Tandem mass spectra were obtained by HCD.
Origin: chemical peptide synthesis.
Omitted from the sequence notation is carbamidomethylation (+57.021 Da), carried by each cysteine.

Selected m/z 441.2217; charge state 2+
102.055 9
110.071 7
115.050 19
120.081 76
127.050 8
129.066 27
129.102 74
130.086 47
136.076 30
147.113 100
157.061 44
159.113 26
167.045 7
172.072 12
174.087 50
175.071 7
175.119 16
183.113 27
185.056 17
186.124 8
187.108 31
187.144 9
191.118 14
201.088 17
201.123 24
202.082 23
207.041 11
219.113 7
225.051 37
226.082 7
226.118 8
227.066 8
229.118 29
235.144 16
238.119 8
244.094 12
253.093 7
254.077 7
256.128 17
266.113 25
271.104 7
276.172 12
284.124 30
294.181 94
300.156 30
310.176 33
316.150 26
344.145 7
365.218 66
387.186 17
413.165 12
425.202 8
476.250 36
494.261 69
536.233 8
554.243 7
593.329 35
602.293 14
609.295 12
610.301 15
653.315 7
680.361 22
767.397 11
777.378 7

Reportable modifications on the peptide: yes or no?
None to report.

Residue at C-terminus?
Lysine [K].

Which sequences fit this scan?
1. NSSVEAFK - 99%

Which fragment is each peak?
102.055 (immonium E), 120.081 (immonium F), 129.102 (y1-H2O), 130.086 (y1-NH3), 147.113 (y1), 157.061 (internal SS-H2O), 159.113 (internal SV-CO), 174.087 (a2), 175.071 (internal SS), 185.056 (b2-NH3), 187.108 (internal SV), 191.118 (internal AF-CO), 201.088 (internal EA), 201.123 (internal VE-CO), 202.082 (b2), 219.113 (internal AF), 229.118 (internal VE), 271.104 (b3-H2O), 276.172 (y2-H2O), 294.181 (y2), 300.156 (internal VEA), 316.150 (internal SVE), 365.218 (y3), 387.186 (internal SVEA), 476.250 (y4-H2O), 494.261 (y4), 593.329 (y5), 680.361 (y6), 767.397 (y7)

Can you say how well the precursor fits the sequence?
A theoretical m/z of 441.2218 puts the error at -0.2 ppm.

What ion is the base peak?
That peak, m/z 147.113, is y1: the last residue (K), charge 1+.

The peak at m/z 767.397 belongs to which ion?
What appears at m/z 767.397 is y7, namely the last 7 residues (SSVEAFK), charge 1+.

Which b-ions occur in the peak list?
b2.